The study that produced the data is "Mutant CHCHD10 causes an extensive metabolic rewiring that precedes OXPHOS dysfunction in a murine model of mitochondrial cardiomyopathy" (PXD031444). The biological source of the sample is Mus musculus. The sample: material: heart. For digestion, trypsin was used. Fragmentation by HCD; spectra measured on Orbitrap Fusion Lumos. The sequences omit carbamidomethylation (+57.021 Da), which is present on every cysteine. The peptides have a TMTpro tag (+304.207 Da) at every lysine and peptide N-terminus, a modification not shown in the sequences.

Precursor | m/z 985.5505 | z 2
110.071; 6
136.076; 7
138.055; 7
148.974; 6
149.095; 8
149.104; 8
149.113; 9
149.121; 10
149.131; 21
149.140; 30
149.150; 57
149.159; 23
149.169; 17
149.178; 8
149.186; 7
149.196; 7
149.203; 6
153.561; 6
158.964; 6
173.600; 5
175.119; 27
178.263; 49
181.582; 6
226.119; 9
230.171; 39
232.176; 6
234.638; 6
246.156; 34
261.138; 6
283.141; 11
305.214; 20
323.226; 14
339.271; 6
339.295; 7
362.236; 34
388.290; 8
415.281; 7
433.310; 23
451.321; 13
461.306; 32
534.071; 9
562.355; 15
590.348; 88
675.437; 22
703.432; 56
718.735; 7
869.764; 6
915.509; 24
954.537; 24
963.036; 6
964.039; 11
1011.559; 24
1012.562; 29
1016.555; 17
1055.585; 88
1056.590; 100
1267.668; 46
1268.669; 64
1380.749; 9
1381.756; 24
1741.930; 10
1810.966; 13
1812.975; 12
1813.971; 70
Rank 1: GVELPDTPQGLIAEAR, 99%
Theoretical neutral mass: 1969.0805 Da | Mass error: +3.0 ppm | Cleavages seen: 8 of 15 | Source protein: Endoglin (Eng, Q63961) | Position in protein: 289-304 | Order taken from the database: P5-D6, P8-E14
Peak annotations:
- 175.12: y1
- 246.16: y2
- 954.54: y9
- 1055.59: y10
- 1267.67: y12
- 1380.75: y13
- 362.24: b1
- 461.31: b2
- 590.35: b3
- 703.43: b4
- 915.51: b6
- 1016.56: b7
- 433.31: a2
- 562.36: a3
- 675.44: a4
- 283.14: int. PQG
- 305.21: cleaved tag
- 1056.59: y10+i
- 1268.67: y12+i